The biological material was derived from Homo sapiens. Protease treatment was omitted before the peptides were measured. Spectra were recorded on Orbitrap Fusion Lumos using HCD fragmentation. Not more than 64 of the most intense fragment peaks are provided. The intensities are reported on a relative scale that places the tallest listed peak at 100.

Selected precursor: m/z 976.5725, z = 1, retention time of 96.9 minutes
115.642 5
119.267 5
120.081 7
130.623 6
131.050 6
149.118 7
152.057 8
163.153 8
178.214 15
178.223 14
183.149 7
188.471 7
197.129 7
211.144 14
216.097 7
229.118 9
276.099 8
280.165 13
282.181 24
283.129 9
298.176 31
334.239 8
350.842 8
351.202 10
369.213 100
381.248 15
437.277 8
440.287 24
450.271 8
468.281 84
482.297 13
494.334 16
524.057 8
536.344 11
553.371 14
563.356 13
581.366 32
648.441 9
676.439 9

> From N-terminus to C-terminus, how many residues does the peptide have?
It contains 9 residues.

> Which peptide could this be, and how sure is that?
  SPIAVLLTY (prob. 0.99)

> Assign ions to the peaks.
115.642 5 unknown
119.267 5 unknown
120.081 7 unknown
130.623 6 unknown
131.050 6 unknown
149.118 7 unknown
152.057 8 unknown
163.153 8 unknown
178.214 15 unknown
178.223 14 unknown
183.149 7 int PI-CO
188.471 7 unknown
197.129 7 unknown
211.144 14 int PI
216.097 7 unknown
229.118 9 unknown
276.099 8 unknown
280.165 13 unknown
282.181 24 int PIA
283.129 9 y2
298.176 31 b3
334.239 8 unknown
350.842 8 unknown
351.202 10 b4-H2O
369.213 100 b4
381.248 15 int PIAV
437.277 8 unknown
440.287 24 a5
450.271 8 b5-H2O
468.281 84 b5
482.297 13 unknown
494.334 16 int PIAVL
524.057 8 unknown
536.344 11 unknown
553.371 14 a6
563.356 13 b6-H2O
581.366 32 b6
648.441 9 unknown
676.439 9 b7-H2O

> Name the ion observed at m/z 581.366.
The signal at m/z 581.366 corresponds to b6, namely the first 6 residues (SPIAVL), charge 1+.

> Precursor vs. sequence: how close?
m/z calculated: 976.5714. Resulting error: +1.2 ppm.

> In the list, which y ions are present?
y2.

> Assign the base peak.
What appears at m/z 369.213 is b4, namely the first 4 residues (SPIA), charge 1+.